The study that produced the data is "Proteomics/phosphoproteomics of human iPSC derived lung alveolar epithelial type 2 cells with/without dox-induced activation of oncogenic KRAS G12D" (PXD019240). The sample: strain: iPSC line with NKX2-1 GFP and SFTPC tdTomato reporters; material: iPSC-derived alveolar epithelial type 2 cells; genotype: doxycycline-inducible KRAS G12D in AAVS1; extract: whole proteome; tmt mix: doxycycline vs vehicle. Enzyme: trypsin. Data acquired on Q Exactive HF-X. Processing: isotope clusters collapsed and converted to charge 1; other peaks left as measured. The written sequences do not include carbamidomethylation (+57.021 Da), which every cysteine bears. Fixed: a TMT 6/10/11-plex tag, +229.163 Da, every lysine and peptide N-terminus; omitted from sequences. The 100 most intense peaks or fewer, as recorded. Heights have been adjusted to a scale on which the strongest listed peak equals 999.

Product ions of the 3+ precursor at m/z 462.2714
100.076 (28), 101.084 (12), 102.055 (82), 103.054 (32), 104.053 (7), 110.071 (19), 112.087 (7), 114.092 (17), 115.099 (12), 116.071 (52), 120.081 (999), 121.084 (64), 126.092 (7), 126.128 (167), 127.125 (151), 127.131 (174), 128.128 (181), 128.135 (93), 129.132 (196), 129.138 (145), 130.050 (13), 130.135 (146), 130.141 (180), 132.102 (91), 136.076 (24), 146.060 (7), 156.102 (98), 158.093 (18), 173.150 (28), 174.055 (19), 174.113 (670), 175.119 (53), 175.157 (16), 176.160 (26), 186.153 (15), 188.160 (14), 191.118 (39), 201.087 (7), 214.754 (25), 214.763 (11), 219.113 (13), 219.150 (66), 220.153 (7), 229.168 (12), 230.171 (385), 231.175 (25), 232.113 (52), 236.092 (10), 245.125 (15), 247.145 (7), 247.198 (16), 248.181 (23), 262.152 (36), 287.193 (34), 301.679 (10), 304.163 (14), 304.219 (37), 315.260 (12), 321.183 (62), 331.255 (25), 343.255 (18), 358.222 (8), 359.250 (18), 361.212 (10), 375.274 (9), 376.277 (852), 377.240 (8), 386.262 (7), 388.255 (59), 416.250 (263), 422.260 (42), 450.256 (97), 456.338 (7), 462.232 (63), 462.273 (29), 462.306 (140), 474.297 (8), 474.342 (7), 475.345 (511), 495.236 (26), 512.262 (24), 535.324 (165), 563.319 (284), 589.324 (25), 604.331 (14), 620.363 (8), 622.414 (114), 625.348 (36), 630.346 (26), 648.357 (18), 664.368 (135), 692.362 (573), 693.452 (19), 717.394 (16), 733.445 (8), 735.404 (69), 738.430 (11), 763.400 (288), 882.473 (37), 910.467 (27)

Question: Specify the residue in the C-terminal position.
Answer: Lysine [K].

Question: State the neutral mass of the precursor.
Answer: Computed: 1383.792 Da. Method: (m/z − 1.00728) × 3.

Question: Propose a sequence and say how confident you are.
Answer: WFEAFVK
Probability correct: 0.99

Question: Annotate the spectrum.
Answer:
mz,ion
376.28,y1+ +K
475.35,y2+ +V
622.41,y3+ +F
693.45,y4+ +A
416.25,b1+ +W
563.32,b2+ +F
692.36,b3+ +E
763.40,b4+ +A
910.47,b5+ +F
359.25,y1-NH3+
388.26,a1+
535.32,a2+
664.37,a3+
735.40,a4+
882.47,a5+
462.27,p+++
191.12,int. AF-CO
201.09,int. EA
219.11,int. AF
219.15,int. FV-CO
247.15,int. FV
102.06,immonium E
120.08,immonium F
230.17,tag ion
126.13,reporter
127.13,reporter
127.13,reporter
128.13,reporter
128.14,reporter
129.13,reporter
129.14,reporter
130.14,reporter
130.14,reporter
121.08,immonium F isotope
220.15,int. FV-CO isotope
231.18,tag ion isotope

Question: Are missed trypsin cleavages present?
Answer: None were missed.